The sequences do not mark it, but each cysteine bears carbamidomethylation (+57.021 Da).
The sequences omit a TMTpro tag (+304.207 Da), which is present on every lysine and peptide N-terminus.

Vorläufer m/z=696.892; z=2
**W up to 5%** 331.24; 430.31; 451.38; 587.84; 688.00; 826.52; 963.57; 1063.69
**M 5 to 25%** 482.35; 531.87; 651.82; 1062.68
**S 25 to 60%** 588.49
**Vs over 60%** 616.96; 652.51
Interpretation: DFPDLAVLGAA 90%
PTMs: only the fixed ones
Molecular formula: C58[13C]7H102N12[15N]2O19
Cleavages seen: 4 of 10
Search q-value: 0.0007
Organism: Homo sapiens
Observed mass: 1391.769 Da
Peak labels:
y4: 331.24
y5: 430.31
y9: 826.52
b6: 963.57
b7: 1062.68
b8^2+: 588.49
precursor-H2O^2+: 688.00
b7 M+1: 1063.69

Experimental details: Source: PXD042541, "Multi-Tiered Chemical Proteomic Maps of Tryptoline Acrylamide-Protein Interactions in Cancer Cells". The sample material stems from Homo sapiens. Experimental condition: strain: Ramos; material: cells. Cleaved with trypsin. Spectra were acquired by CID fragmentation. Fragment masses are of low resolution, good to about 0.5 m/z.